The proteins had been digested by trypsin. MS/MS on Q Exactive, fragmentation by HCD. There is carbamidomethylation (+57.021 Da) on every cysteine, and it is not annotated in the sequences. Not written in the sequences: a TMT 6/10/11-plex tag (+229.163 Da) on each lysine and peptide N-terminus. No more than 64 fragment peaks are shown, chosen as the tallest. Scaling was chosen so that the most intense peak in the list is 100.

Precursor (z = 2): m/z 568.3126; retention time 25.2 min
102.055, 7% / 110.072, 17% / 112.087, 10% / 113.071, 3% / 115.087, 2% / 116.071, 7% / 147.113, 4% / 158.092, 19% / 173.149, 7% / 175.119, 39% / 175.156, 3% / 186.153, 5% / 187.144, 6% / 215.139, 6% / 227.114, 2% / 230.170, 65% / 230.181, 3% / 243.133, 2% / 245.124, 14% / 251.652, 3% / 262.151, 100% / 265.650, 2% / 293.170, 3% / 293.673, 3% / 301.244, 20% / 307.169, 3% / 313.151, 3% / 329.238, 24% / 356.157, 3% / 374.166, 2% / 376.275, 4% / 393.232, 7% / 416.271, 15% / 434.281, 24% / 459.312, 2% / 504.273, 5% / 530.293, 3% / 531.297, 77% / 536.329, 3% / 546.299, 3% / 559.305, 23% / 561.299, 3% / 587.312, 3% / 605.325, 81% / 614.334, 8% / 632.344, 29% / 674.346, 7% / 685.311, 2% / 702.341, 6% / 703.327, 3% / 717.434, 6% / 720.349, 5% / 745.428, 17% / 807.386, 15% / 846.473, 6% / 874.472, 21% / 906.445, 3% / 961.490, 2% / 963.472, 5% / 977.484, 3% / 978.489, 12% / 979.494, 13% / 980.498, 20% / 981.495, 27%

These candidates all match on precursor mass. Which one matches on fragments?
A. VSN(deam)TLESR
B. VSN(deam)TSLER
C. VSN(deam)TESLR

A, i.e. VSN(deam)TLESR.

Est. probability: 99%
Explained peaks:
175.119: y1
262.151: y2
504.273: y4
605.325: y5
720.349: y6
807.386: y7
329.238: b1
416.271: b2
531.297: b3
632.344: b4
745.428: b5
874.472: b6
158.092: y1-NH3
245.124: y2-NH3
374.166: y3-NH3
587.312: y5-H2O
702.341: y6-H2O
703.327: y6-NH3
614.334: b4-H2O
301.244: a1
717.434: a5
846.473: a6
559.305: prec-H2O²⁺
187.144: internal TL-CO
215.139: internal TL
243.133: internal LE
102.055: E immonium
112.087: R-NH3 immonium
230.170: whole tag